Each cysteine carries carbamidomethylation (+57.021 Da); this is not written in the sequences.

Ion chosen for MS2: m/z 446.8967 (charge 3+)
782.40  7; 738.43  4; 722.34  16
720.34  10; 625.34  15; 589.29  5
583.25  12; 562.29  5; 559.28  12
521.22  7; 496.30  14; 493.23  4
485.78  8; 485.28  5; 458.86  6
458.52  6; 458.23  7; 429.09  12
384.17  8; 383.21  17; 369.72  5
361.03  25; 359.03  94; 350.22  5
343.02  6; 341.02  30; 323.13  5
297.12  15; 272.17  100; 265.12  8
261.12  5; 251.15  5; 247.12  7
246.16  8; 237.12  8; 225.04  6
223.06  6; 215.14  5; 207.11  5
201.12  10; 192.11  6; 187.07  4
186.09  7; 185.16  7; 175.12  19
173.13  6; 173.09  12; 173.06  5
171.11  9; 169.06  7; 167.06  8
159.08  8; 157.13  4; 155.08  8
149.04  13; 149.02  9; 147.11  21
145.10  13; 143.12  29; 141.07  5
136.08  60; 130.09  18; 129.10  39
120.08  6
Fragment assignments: 175.12 (y1) | 383.21 (y3) | 625.34 (y5) | 297.12 (b3-NH3) | 496.30 (y4) | 583.25 (b6-H2O) | 246.16 (y2) | 186.09 (b2) | 169.06 (b2-NH3) | 192.11 (y3²⁺) | 369.72 (y6²⁺) | 738.43 (y6)
Assignment: QGQATDIEIHAR, probability 0.90
Mods: none | Chemical formula: C55H91N19O20 | Error: -0.4 ppm | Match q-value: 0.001 | Protein: ATP-dependent Clp protease proteolytic subunit (clpP, P0A6G9) | Measured neutral mass: 1337.668 Da

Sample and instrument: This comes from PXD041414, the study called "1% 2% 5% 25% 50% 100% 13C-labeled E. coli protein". The sample material stems from Escherichia coli. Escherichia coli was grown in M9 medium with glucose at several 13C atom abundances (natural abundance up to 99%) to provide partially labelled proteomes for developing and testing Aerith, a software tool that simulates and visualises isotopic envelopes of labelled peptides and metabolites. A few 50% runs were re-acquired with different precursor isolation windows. Sample conditions: material: cells; medium: M9 minimal medium with glucose; extract: TCA-acetone protein extract, FASP tryptic digest; treatment: 13C-glucose labelling; dose: 5% 13C atom abundance. Protein digestion was performed with trypsin. The fragmentation method was HCD, and the measurements were made on Orbitrap Fusion.